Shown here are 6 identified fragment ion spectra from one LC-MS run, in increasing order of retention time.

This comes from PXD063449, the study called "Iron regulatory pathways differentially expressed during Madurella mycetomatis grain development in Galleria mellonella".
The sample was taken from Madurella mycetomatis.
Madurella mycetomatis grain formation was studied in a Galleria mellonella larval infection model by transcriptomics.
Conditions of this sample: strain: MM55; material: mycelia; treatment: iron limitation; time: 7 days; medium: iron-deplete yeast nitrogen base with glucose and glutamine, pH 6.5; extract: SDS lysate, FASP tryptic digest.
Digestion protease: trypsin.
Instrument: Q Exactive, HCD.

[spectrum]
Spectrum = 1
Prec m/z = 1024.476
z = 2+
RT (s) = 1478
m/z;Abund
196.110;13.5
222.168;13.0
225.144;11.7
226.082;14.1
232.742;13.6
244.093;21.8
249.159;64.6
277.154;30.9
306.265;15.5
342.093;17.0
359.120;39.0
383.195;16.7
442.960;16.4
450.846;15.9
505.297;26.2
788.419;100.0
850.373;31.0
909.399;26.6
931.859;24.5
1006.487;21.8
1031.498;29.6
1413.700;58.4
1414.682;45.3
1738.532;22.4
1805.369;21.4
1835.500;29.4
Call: YLNEDPGLDNEPADTKEK
Confidence: high
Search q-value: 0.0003
Protein: peptidylprolyl isomerase (MMYC01_201904, A0A175WBJ4)
Position in protein: 250-267
Measured neutral mass: 2046.937 Da
Peak labels: 788.419 = y7; 249.159 = a2; 359.120 = NED internal; 277.154 = b2; 1031.498 = y9; 505.297 = y4; 244.093 = NE internal; 226.082 = NE-18 internal

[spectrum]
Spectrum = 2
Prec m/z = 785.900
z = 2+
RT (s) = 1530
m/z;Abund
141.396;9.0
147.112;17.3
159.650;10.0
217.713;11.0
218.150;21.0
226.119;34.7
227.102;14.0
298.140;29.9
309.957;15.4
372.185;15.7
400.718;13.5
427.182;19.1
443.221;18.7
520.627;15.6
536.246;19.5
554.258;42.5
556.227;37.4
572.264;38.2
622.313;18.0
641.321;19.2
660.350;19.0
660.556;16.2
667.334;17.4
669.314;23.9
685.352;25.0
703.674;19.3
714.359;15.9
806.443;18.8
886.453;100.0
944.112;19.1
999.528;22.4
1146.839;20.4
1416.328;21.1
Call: EADKQIPEAEELAK
Confidence: high
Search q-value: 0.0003
Protein: PCI domain-containing protein (MMYC01_210417, A0A175VPX2)
Position in protein: 15-28
Measured neutral mass: 1569.785 Da
Peak labels: 886.453 = y8; 554.258 = b5-18; 572.264 = b5; 298.140 = PEA internal; 685.352 = b6; 999.528 = y9; 218.150 = y2; 427.182 = b4-17; 660.350 = y6; 443.221 = ADKQ internal; 667.334 = b6-18; 147.112 = y1; 372.185 = DKQ internal; 227.102 = PE internal

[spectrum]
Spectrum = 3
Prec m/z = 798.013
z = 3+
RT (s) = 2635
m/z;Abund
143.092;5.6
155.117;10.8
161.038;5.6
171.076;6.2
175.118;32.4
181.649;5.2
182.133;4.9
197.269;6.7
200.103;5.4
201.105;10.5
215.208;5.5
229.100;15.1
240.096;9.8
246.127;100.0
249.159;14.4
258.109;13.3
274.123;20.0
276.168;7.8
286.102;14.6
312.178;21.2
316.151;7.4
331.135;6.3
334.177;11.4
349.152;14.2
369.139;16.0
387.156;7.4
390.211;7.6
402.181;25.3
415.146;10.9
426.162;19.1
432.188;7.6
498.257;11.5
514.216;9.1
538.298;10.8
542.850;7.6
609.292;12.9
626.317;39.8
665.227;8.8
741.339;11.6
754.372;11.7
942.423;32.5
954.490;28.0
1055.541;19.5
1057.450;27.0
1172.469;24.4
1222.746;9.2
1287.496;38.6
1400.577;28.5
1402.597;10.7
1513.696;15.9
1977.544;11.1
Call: C(+57.02)LQEQGYILDDDSNDQWHR
Confidence: very high
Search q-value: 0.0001
Protein: Uncharacterized protein (MMYC01_204742, A0A175W7J6)
Position in protein: 421-439
Measured neutral mass: 2391.017 Da
Peak labels: 246.127 = a2; 626.317 = y4; 1287.496 = y10; 942.423 = y7; 175.118 = y1; 1400.577 = y11; 1057.450 = y8; 402.181 = b3; 1172.469 = y9; 312.178 = y2; 274.123 = b2; 349.152 = QGY internal; 258.109 = QE internal; 609.292 = y4-17; 741.339 = y5; 498.257 = y3; 334.177 = GYI internal; 240.096 = QE-18 internal

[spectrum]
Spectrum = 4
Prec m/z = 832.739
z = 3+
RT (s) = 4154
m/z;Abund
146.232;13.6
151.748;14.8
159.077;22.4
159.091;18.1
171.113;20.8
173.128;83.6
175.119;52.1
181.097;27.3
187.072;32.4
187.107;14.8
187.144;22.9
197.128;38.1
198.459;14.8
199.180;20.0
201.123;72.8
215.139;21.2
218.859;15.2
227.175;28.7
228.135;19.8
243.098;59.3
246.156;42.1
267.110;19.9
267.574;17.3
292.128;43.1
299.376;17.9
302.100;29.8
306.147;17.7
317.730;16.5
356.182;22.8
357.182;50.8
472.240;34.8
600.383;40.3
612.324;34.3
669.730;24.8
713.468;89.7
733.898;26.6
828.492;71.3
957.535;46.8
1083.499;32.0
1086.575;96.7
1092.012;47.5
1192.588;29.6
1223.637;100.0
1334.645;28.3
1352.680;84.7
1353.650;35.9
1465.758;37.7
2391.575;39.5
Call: LSLGEDTGEELEHEEDLGAILAR
Confidence: very high
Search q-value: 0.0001
Protein: ABC transporter B family member 2 (MMYC01_200542, A0A175WH79)
Position in protein: 697-719
Measured neutral mass: 2495.195 Da
Peak labels: 1223.637 = y11; 1086.575 = y10; 713.468 = y7; 1352.680 = y12; 173.128 = a2; 201.123 = b2; 828.492 = y8; 175.119 = y1; 1092.012 = y20^2+; 957.535 = y9; 246.156 = y2; 600.383 = y6; 1465.758 = y13; 612.324 = y11^2+; 187.072 = GE internal; 1083.499 = y20-17^2+; 302.100 = GED internal; 227.175 = IL internal; 159.077 = TG internal; 171.113 = LG internal; 199.180 = IL-28 internal; 267.110 = EH internal

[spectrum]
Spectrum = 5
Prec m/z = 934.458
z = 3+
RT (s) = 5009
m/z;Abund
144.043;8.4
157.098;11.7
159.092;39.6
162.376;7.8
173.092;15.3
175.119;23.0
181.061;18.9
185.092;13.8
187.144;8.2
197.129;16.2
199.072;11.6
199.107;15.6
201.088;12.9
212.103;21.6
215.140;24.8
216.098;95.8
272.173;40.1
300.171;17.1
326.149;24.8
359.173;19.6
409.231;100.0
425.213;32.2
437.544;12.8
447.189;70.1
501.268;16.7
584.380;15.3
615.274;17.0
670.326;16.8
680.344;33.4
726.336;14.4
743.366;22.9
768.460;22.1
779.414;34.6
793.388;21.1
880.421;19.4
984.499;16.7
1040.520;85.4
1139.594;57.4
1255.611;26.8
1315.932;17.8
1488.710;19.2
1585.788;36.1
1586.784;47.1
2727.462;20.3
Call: SQITAWLAEDTPSFDVGGFVVGDHPR
Confidence: high
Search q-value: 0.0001
Protein: Nicotinate-nucleotide pyrophosphorylase [carboxylating] (MMYC01_207290, A0A175VZB7)
Position in protein: 21-46
Measured neutral mass: 2800.352 Da
Peak labels: 409.231 = y3; 216.098 = b2; 1040.520 = y10; 447.189 = PSFD internal; 1139.594 = y11; 1586.784 = y15 iso1; 272.173 = y2; 159.092 = imm W; 1585.788 = y15; 779.414 = y7; 680.344 = y6; 215.140 = IT internal; 175.119 = y1; 793.388 = y15^2+; 359.173 = TAW internal; 1488.710 = y14; 300.171 = WL internal; 670.326 = b6-17; 501.268 = b5; 197.129 = IT-18 internal; 199.107 = TP internal; 173.092 = TA internal; 185.092 = PS internal; 201.088 = AE internal; 157.098 = VG internal; 199.072 = b2-17; 187.144 = IT-28 internal

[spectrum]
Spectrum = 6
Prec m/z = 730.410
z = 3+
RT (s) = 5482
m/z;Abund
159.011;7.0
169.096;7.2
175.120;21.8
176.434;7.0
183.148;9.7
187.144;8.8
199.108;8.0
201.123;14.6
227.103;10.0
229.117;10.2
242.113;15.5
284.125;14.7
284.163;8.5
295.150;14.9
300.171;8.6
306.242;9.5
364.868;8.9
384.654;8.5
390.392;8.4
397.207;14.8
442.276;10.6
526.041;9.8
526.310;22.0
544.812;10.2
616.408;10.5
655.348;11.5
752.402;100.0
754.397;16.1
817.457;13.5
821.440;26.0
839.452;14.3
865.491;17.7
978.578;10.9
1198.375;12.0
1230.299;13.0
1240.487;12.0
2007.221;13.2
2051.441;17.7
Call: LPADLVETISATLLPETIHR
Confidence: high
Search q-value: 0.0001
Protein: Centromere/kinetochore protein zw10 (MMYC01_205863, A0A175W551)
Position in protein: 304-323
Measured neutral mass: 2188.208 Da
Peak labels: 752.402 = y6; 821.440 = b8-18; 526.310 = y4; 175.120 = y1; 865.491 = y7; 295.150 = y2-17; 397.207 = b4; 284.125 = PAD internal; 201.123 = IS internal; 839.452 = b8; 655.348 = y5; 978.578 = y8; 229.117 = DL internal; 227.103 = PE internal; 183.148 = a2; 199.108 = PE-28 internal; 169.096 = PA internal